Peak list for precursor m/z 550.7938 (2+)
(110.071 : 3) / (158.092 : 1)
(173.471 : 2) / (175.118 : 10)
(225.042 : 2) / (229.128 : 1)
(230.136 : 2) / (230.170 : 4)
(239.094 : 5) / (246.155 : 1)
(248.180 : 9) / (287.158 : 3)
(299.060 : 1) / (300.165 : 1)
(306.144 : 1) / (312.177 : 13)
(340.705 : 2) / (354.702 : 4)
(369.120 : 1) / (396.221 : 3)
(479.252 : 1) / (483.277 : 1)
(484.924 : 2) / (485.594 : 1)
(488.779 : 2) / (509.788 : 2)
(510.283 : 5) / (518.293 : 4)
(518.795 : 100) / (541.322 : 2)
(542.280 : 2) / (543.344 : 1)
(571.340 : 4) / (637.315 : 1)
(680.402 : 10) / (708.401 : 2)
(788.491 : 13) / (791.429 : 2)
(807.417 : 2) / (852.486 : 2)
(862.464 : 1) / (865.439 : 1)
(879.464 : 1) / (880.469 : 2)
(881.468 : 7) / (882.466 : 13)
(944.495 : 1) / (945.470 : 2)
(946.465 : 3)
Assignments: 175.118: y1, 246.155: y2, 571.340: b4, 708.401: b5, 354.702: b5++, 158.092: y1-NH3, 229.128: y2-NH3, 637.315: y6-CH4SO, 791.429: b6-CH4SO, 543.344: a4, 680.402: a5, 518.795: parent-CH4SO++, 542.280: parent-NH3++, 110.071: imm H, 230.170: cleaved tag
Peptide call: [+229.1629]-GLGNHM[+15.9949]AR (prob. 0.90)
PTMs: a TMT 6/10/11-plex tag on the N-terminus and oxidation on M6
Mass error: -2.6 ppm
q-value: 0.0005
Residues whose order the peaks leave open: G1-N4

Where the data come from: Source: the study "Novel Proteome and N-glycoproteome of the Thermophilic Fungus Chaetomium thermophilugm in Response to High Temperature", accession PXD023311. Taxonomy: Thermochaetoides thermophila. The sample: strain: CGMCC 3.17990; material: mycelium; medium: CCM medium; time: 3 days growth; temperature: 30, 50 and 55 °C mixed in one TMT set; fraction: 1. Enzyme used for proteolysis: trypsin. Peptides were fragmented with HCD and the spectra were recorded on Q Exactive Plus.